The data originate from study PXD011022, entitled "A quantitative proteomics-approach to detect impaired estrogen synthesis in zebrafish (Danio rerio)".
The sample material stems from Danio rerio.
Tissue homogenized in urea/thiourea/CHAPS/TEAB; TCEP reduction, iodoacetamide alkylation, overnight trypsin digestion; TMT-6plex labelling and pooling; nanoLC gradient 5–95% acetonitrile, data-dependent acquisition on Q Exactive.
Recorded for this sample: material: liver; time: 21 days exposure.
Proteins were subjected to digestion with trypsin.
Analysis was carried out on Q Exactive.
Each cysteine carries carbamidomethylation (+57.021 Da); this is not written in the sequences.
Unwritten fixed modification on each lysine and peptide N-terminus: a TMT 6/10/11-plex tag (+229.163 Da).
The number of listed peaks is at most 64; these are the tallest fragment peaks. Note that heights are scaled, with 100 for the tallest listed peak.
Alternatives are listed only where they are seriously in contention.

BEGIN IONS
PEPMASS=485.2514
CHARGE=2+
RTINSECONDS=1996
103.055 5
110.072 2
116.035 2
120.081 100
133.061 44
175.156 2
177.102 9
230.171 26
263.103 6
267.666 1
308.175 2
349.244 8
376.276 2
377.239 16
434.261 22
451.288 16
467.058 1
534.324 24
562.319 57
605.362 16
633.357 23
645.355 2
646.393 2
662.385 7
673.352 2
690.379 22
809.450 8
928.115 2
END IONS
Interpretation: FGQAGFN - very strong
Formula: C42[13C]4H65N10[15N]O12 | Monoisotopic mass: 968.4919 Da | Precursor mass error: -3.7 ppm | Explained intensity: 88% | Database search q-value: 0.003 | Measured neutral mass: 968.488 Da | Cleavage: one end was not made by the enzyme | Residues whose order the peaks leave open: none
Ions assigned:
imm. F	120.081
b3	562.319
y1	133.061
tag ion	230.171
a3	534.324
b4	633.357
b5	690.379
b2	434.261
b1	377.239
a4	605.362
a1	349.244
a5	662.385
y2-NH3	263.103
b5-NH3	673.352
y1-NH3	116.035